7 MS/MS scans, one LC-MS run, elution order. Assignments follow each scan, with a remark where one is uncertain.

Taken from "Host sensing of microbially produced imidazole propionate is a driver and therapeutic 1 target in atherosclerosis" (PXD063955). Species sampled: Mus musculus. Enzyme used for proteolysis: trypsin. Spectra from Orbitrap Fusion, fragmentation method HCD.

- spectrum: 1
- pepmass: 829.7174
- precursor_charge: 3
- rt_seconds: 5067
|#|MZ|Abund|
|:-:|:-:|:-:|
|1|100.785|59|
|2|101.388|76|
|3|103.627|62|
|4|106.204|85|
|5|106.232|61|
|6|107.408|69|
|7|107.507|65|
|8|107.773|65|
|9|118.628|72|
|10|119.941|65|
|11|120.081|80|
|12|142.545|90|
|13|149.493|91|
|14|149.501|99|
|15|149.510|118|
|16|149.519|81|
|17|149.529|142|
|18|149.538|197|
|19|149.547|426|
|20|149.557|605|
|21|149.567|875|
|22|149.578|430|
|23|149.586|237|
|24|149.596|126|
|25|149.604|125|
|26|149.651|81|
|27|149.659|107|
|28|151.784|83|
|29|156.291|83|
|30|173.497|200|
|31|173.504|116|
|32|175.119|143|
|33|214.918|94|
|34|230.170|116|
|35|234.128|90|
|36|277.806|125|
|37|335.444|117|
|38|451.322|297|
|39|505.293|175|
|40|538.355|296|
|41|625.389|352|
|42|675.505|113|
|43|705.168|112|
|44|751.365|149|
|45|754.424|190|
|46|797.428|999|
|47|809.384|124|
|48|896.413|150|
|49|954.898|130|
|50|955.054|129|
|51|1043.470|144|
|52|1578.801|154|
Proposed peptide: (+304.21)-AESC(+57.02)GSFDETESEESSK(+304.21) (0.99)
Elemental formula: C89[13C]14H161N21[15N]4O43S; Bonds covered: 8 of 16; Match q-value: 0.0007; Stretches of unproven order: A1-E2, S3-G5, D8-E13
Labelled peaks:
451.322 y1 +K(+304.21)
538.355 y2 +S
625.389 y3 +S
754.424 y4 +E
505.293 b2 +(+304.21)-AE
809.384 b5 +SC(+57.02)G
896.413 b6 +S
1043.470 b7 +F
120.081 imm. F

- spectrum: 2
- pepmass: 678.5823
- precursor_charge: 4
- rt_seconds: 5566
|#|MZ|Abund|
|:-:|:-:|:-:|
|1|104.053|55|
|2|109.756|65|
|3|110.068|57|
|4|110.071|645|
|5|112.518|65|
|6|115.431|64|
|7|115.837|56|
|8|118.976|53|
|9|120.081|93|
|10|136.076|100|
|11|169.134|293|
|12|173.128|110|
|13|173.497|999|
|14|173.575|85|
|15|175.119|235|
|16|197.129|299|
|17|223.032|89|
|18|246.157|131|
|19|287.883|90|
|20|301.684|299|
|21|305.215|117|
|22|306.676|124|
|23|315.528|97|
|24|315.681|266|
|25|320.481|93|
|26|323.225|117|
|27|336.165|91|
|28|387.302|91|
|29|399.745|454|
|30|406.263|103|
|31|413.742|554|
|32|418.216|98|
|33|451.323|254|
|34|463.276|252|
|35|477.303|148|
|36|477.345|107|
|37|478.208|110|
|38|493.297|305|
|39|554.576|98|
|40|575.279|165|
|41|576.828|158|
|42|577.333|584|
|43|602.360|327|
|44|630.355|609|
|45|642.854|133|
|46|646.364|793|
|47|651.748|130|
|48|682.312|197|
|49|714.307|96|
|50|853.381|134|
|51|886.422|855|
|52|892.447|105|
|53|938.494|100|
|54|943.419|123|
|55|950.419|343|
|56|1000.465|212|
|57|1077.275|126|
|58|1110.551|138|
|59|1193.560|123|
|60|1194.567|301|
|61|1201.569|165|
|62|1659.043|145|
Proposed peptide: (+304.21)-TSHPVVIDMPEHNPGQM(+15.99)GGTMR (0.55); else (+304.21)-TSHPVVIDMPEHNPGQMGGTM(+15.99)R (0.35)
Labelled peaks, taking the likeliest candidate:
175.119 y1 +R
950.419 y9
714.307 y13 2+
943.419 y17 2+
406.263 b1 +(+304.21)-T
493.297 b2 +S
630.355 b3 +H
315.681 b3 2+
413.742 b5 2+ +PV
463.276 b6 2+ +V
577.333 b8 2+ +ID
642.854 b9 2+ +M
886.422 y9-CH4SO
1000.465 y10-CH4SO
682.312 y13-CH4SO 2+
306.676 b3-H2O 2+
1194.567 b20-H2O 2+
602.360 a3
478.208 internal PEHN
104.053 imm. M
110.071 imm. H
305.215 intact tag

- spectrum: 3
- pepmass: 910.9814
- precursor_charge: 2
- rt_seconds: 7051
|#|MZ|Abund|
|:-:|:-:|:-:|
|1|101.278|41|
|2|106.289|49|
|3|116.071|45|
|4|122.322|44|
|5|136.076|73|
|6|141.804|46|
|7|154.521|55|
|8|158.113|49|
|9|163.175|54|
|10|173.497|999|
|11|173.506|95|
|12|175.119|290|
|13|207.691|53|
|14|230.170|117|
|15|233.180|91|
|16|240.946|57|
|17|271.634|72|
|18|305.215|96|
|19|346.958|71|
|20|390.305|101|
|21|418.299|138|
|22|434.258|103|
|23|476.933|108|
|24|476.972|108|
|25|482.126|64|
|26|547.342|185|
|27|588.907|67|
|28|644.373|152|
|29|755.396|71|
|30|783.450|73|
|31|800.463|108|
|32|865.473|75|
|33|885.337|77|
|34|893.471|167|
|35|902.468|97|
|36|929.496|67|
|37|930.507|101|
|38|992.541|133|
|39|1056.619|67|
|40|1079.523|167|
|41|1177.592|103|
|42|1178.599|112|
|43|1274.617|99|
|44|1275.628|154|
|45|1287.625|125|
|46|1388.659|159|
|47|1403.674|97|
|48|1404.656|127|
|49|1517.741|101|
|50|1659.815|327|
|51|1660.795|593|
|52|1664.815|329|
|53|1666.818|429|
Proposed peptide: (+304.21)-LESEEEGVPSTAIR (0.90)
Elemental formula: C71[13C]7H130N18[15N]2O29; Bonds covered: 5 of 13; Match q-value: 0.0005; Stretches of unproven order: S3-E6, G7-V8, P9-I13
Labelled peaks:
175.119 y1 +R
644.373 y6
800.463 y8 +GV
1274.617 y12
1403.674 y13 +E
418.299 b1 +(+304.21)-L
547.342 b2 +E
1177.592 b8
390.305 a1
902.468 prec-NH3 2+
305.215 intact tag
1178.599 b8 isotope
1275.628 y12 isotope

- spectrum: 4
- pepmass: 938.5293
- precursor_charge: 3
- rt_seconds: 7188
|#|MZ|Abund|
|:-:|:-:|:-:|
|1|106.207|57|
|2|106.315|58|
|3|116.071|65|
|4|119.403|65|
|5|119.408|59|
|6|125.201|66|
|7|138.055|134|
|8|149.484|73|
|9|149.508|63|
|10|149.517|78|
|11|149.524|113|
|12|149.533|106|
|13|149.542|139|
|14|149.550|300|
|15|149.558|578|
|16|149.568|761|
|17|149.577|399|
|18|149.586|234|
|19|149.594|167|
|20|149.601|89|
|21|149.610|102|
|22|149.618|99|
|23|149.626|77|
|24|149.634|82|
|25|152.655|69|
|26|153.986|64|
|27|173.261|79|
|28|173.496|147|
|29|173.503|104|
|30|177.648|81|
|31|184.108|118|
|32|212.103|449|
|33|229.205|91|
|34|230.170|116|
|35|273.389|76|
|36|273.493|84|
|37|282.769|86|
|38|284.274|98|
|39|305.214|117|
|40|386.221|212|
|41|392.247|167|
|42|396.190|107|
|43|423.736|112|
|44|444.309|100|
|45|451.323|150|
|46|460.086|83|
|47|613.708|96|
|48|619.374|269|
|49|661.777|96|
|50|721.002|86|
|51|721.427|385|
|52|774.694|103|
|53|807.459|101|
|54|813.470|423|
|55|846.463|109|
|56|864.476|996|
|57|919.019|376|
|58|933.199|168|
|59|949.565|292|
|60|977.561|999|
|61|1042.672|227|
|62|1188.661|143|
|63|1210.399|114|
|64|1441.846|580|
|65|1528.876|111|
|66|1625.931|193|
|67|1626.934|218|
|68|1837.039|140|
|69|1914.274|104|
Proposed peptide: (+304.21)-SVGASTGIPNPSPGSSAPQK(+304.21)PLR (0.90)
Elemental formula: C110[13C]14H207N31[15N]4O38; Bonds covered: 9 of 22; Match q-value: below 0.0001; Stretches of unproven order: V2-A4, S5-T6, P9-N10, P13-A17, P18-R23
Labelled peaks:
1042.672 y6
1441.846 y11
721.427 y11 2+
1528.876 y12 +S
1625.931 y13 +P
813.470 y13 2+
1837.039 y15 +PN
919.019 y15 2+
392.247 b1 +(+304.21)-S
619.374 b4 +VGA
807.459 b6 +ST
864.476 b7 +G
977.561 b8 +I
1188.661 b10 +PN
846.463 b7-H2O
949.565 a8
184.108 internal PN-CO
212.103 internal PN
396.190 internal PNPS
305.214 intact tag
1626.934 y13 isotope

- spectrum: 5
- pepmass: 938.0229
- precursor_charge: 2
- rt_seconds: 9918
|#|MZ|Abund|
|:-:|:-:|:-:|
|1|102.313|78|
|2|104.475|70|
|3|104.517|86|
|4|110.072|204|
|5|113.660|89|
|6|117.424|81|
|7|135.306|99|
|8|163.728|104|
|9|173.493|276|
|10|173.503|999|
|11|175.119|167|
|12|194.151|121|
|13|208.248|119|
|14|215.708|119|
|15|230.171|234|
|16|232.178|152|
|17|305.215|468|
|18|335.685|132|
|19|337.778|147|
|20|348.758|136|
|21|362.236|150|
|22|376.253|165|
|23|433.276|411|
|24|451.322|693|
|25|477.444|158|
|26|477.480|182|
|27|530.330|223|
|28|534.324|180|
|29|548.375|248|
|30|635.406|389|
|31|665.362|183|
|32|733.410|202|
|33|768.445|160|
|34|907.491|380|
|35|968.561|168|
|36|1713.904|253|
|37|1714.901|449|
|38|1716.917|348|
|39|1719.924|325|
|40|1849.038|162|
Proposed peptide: (+304.21)-QTMLESLSTEK(+304.21) (0.99)
Elemental formula: C68[13C]14H141N15[15N]4O27S; Bonds covered: 6 of 10; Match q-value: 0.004; Stretches of unproven order: L4-E5, S6-L7, S8-E10
Labelled peaks:
451.322 y1 +K(+304.21)
768.445 y4 +STE
968.561 y6 +SL
433.276 b1 +(+304.21)-Q
534.324 b2 +T
665.362 b3 +M
907.491 b5 +LE
305.215 intact tag

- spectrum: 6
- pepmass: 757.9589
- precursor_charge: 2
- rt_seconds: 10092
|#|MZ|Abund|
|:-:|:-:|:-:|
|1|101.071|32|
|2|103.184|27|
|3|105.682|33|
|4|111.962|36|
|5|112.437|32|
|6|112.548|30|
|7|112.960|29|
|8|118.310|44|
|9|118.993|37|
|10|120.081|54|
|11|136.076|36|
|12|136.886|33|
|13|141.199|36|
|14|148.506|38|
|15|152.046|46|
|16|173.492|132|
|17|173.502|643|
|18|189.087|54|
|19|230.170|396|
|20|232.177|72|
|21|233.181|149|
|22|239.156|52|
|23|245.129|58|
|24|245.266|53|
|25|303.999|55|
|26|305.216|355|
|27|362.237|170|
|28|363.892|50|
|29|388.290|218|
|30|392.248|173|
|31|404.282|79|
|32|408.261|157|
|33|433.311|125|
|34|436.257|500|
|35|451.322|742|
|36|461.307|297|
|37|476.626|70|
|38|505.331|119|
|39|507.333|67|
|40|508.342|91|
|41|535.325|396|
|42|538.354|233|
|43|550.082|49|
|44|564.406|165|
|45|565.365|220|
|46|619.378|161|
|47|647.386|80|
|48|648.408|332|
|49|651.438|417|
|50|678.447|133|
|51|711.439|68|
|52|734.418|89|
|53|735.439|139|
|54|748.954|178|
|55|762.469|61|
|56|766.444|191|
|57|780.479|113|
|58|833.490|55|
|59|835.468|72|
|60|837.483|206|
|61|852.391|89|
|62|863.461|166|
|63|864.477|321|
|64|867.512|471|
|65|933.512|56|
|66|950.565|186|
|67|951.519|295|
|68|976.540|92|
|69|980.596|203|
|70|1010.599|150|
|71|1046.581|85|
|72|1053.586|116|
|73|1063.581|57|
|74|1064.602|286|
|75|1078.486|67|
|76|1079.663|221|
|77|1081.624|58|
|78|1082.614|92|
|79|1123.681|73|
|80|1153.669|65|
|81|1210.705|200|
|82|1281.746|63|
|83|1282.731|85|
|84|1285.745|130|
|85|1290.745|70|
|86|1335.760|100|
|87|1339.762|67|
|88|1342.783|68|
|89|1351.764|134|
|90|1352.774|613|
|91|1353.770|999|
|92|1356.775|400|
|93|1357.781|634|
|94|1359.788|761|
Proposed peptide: (+304.21)-MVLSESLK(+304.21) (0.99)
Elemental formula: C55[13C]14H121N11[15N]4O19S; Bonds covered: 7 of 7; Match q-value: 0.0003; Stretches of unproven order: none
Labelled peaks:
451.322 y1 +K(+304.21)
564.406 y2 +L
651.438 y3 +S
780.479 y4 +E
867.512 y5 +S
980.596 y6 +L
1079.663 y7 +V
436.257 b1 +(+304.21)-M
535.325 b2 +V
648.408 b3 +L
735.439 b4 +S
864.477 b5 +E
951.519 b6 +S
1064.602 b7 +L
433.311 y1-H2O
762.469 y4-H2O
933.512 b6-H2O
1046.581 b7-H2O
408.261 a1
507.333 a2
748.954 prec-H2O 2+
305.216 intact tag
Another precursor seems to contribute: (+304.21)-GVWSELSK(+304.21), 2+, precursor 757.45. Ions: b2 461.307, y2 538.354, b3 647.386, b4 734.418, b5 863.461, b6 976.540, y6 1053.586, b7 1063.581

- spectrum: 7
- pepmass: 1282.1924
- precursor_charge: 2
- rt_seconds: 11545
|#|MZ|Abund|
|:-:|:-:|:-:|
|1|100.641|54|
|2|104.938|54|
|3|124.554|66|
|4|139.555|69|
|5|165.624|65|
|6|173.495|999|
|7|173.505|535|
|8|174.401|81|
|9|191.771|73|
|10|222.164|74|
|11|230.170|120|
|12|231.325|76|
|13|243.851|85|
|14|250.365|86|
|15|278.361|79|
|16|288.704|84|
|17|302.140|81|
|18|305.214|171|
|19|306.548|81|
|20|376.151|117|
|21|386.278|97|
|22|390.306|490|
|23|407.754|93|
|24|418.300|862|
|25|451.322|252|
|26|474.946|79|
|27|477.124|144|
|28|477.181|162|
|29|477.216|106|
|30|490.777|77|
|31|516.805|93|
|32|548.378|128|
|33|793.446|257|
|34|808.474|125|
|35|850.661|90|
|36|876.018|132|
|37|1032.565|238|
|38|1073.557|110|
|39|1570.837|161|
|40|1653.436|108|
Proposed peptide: (+304.21)-LPYDVTPEQALSHEEVK(+304.21) (0.90)
Elemental formula: C103[13C]14H185N23[15N]4O36; Bonds covered: 6 of 16; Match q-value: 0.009; Stretches of unproven order: P2-D4, V5-T6, P7-L11, S12-H13, E14-V16
Labelled peaks:
451.322 y1 +K(+304.21)
808.474 y4 +EEV
1032.565 y6 +SH
1570.837 y11
1073.557 y16 2+
418.300 b1 +(+304.21)-L
793.446 b4 +PYD
390.306 a1
376.151 internal PYD
305.214 intact tag